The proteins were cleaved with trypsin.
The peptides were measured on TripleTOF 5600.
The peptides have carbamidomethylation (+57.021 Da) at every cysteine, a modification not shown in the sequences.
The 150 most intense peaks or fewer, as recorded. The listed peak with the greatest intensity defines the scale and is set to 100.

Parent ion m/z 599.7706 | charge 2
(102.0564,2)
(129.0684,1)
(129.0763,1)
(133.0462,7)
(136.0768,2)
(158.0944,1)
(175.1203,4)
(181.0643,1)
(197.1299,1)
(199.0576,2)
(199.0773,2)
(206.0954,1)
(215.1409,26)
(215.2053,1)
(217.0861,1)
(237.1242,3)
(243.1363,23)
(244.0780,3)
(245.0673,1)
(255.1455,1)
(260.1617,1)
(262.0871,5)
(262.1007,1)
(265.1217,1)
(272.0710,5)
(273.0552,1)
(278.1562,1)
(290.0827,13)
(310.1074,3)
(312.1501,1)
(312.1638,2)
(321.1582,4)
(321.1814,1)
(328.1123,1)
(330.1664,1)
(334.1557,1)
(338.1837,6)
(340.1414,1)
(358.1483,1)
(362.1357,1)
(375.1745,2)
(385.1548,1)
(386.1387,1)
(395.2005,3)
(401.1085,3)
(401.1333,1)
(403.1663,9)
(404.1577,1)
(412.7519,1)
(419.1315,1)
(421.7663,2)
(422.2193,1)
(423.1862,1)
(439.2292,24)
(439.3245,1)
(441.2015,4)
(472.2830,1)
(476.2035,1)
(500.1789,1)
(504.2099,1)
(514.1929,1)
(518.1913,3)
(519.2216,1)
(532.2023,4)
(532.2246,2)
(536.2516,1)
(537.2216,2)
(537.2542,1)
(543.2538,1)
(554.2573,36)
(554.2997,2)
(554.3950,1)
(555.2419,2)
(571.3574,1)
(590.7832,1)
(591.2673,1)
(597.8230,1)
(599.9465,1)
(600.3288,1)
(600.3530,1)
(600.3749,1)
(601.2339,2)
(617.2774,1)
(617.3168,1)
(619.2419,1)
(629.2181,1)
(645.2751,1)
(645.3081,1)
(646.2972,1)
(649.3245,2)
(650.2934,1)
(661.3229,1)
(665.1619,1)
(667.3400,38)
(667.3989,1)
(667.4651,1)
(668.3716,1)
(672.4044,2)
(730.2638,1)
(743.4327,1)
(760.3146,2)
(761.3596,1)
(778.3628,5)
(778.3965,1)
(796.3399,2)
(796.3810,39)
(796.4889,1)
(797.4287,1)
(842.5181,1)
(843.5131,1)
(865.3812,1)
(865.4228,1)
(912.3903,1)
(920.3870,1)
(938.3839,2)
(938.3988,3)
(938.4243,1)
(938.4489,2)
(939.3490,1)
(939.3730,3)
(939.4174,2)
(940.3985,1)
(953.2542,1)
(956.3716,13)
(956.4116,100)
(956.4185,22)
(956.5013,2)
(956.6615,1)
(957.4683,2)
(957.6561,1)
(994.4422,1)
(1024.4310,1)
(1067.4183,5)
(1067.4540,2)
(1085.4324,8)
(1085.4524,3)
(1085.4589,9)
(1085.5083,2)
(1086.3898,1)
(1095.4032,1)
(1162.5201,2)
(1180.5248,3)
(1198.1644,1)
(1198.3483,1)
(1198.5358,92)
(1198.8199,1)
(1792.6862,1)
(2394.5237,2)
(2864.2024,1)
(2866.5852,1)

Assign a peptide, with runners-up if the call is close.
LECEIDTYR, 0.99

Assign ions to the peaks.
956.4116 is y7; 1198.5358 is precursor; 796.3810 is y6; 667.3400 is y5; 554.2573 is y4; 215.1409 is a2; 439.2292 is y3; 243.1363 is b2; 290.0827 is internal EC; 403.1663 is b3; 1085.4589 is y8; 338.1837 is y2; 262.0871 is internal EC-CO; 272.0710 is internal EC-H2O; 778.3628 is y6-H2O; 532.2023 is b4; 175.1203 is y1; 321.1582 is y2-NH3; 518.1913 is internal CEID; 938.3988 is y7-H2O; 939.3730 is y7-NH3; 102.0564 is immonium E; 375.1745 is a3; 760.3146 is b6; 1067.4540 is y8-H2O; 136.0768 is immonium Y; 649.3245 is y5-H2O; 537.2216 is y4-NH3; 158.0944 is y1-NH3; 330.1664 is internal IDT; 536.2516 is y4-H2O; 591.2673 is precursor-NH3++; 514.1929 is b4-H2O; 504.2099 is a4; 385.1548 is b3-H2O; 1024.4310 is b8

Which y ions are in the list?
y1, y2, y3, y4, y5, y6, y7 and y8.